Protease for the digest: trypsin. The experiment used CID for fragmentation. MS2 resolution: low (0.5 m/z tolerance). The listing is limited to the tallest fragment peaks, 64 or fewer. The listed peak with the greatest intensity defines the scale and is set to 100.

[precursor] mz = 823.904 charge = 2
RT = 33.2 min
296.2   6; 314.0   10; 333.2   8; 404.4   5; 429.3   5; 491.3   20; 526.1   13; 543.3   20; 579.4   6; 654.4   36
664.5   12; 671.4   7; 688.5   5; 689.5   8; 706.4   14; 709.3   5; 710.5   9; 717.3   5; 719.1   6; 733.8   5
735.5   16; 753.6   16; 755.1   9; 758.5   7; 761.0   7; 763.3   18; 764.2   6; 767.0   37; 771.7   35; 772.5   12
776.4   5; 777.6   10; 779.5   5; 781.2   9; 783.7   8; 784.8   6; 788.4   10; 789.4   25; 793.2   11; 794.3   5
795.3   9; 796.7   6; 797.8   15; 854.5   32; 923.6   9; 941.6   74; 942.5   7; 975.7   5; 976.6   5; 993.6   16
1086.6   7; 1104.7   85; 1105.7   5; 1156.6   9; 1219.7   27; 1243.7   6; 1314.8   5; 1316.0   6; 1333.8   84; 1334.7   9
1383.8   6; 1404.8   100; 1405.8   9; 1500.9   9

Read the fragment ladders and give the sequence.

Precursor neutral mass is 1645.793 Da (m/z 823.904, charge state 2+).

y-ion ladder, read starting at the C-terminus, from H2O plus a proton (19.018):
y ion 333.2: +314.2 = a gap that may be K/Q + W (this step gives no order)
y ion 404.4: +71.2 = A
y ion 491.3: +86.9 = S
y ion 654.4: +163.1 = Y
y ion 753.6: +99.2 = V
y ion 854.5: +100.9 = T
y ion 941.6: +87.1 = S
y ion 1104.7: +163.1 = Y
y ion 1219.7: +115.0 = D
y ion 1333.8: +114.1 = N
y ion 1404.8: +71.0 = A
Last y -> MH+ (whole peptide): 242.0 = a gap that may be E + L/I, or K/Q + N (this step gives no order)

With a proton (1.007) as the starting point, the b ladder from the N-terminus reads:
b ion 543.3: +542.3 = residues not identified by this step
b ion 706.4: +163.1 = Y
b ion 993.6: +287.2 = a gap that may be M + R, or T + W (this step gives no order)
b ion 1156.6: +163.0 = Y
b ion 1243.7: +87.1 = S
b ion 1314.8: +71.1 = A
b ion 1500.9: +186.1 = a gap that may be W, or A + D, or E + G, or S + V (this step gives no order)
Between the last b ion and the whole peptide (MH+ - H2O): 127.9 = K/Q

That gives {242.0}ANDYSTVYSA{186.1}(K/Q); these steps do not settle the rest.

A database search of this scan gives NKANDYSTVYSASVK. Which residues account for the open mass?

NK accounts for the 242.0 gap (calc. 242.138).
SV accounts for the 186.1 gap (calc. 186.100).
The peptide's calculated mass is 1645.795 Da.

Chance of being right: 99%
Assigned peaks:
b3-H2O+ 296.2
y3+ 333.2
y4+ 404.4
y5+ 491.3
b5+ 543.3
y6+ 654.4
b6-NH3+ 689.5
b6+ 706.4
y7-H2O+ 735.5
y7+ 753.6
y14++ 767.0
b7-NH3+ 776.4
y8+ 854.5
y9-H2O+ 923.6
y9+ 941.6
y9+ M+1 942.5
b9-NH3+ 976.6
b9+ 993.6
y10-H2O+ 1086.6
y10+ 1104.7
y10+ M+1 1105.7
b10+ 1156.6
y11+ 1219.7
b11+ 1243.7
b12+ 1314.8
y12+ 1333.8
y12+ M+1 1334.7
y13+ 1404.8
y13+ M+1 1405.8
b14+ 1500.9